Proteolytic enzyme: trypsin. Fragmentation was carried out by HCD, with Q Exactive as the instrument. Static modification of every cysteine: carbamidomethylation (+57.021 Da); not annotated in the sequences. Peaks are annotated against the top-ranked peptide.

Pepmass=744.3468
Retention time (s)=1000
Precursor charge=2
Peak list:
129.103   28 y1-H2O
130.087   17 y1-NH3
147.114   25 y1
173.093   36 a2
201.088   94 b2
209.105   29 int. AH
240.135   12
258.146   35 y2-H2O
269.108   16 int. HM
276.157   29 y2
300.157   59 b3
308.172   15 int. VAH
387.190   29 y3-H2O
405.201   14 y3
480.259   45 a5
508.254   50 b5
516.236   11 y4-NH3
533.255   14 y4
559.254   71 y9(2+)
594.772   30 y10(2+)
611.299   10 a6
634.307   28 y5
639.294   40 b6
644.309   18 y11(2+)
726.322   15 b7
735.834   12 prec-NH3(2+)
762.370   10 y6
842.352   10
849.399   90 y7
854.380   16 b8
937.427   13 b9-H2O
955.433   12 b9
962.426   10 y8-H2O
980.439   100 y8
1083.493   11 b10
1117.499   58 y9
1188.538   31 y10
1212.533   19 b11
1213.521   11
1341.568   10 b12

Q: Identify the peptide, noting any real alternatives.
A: AEVAHMSQTQEEK
Chance of being right: 0.99

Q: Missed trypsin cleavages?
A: None were missed.

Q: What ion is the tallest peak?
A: You are looking at y8 at m/z 980.439, which corresponds to the last 8 residues (MSQTQEEK), charge 1+.

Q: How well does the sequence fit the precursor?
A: The error is +4.6 ppm, given a calculated m/z of 744.3434.

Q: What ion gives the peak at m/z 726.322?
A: m/z 726.322 is assigned as b7, that is, the first 7 residues (AEVAHMS), charge 1+.